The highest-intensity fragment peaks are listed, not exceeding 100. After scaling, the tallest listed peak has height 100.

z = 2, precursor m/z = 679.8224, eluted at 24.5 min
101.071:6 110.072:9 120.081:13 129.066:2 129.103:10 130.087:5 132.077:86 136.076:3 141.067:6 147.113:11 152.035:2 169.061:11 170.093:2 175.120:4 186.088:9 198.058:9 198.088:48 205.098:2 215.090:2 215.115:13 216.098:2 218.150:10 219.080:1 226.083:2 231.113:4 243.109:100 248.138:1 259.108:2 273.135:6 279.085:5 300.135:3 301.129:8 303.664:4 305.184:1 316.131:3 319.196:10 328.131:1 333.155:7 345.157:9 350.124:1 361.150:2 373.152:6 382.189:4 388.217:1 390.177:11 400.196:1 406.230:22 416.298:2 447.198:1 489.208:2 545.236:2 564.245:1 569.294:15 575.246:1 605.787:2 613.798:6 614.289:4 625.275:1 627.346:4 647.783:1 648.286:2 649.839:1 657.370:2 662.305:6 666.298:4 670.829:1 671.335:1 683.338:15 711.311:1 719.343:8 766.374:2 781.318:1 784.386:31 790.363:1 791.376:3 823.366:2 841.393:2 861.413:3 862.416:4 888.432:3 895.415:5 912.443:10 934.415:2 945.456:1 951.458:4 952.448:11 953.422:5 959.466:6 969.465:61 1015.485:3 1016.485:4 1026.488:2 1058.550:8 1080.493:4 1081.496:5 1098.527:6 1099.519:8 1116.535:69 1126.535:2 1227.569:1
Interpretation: [Carbamidomethyl]-GQFGQTNYSTAK
Estimated confidence: about even
Other possibilities: none
Precursor neutral mass: 1357.630 Da
Peak assignments: {"y1": 147.113, "y2": 218.150, "y3": 319.196, "y4": 406.230, "y5": 569.294, "y6": 683.338, "y7": 784.386, "y8": 912.443, "y9": 969.465, "y10": 1116.535, "b2": 243.109, "b3": 390.177, "b4": 447.198, "y1-H2O": 129.103, "y1-NH3": 130.087, "y4-H2O": 388.217, "y7-H2O": 766.374, "y8-NH3": 895.415, "y9-H2O": 951.458, "y10-H2O": 1098.527, "y11-NH3": 1227.569, "y11-H2O^2": 613.798, "y11-NH3^2": 614.289, "b2-NH3": 226.083, "b3-NH3": 373.152, "a2": 215.115, "int. GQ": 186.088, "int. TN-H2O": 198.088, "int. FG": 205.098, "int. TN": 216.098, "int. QFG": 333.155, "imm Q": 101.071, "imm F": 120.081, "imm Y": 136.076}

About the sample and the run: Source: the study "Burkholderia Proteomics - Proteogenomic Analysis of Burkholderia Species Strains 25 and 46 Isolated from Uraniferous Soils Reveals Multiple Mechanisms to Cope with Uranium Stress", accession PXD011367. Sample species: Burkholderia sp. H5.7(2011). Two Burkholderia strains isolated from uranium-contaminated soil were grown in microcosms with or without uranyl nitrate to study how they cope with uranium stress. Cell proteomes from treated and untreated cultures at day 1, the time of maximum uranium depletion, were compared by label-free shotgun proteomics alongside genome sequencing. Recorded for this sample: strain: SRS-46; genome: SAMN08567954; material: cells; treatment: untreated (no uranium); dose: 0 µM uranium; time: 1 day; medium: 4 M medium with 0.04% yeast extract. Protease used: trypsin. Analysis was carried out on Q Exactive.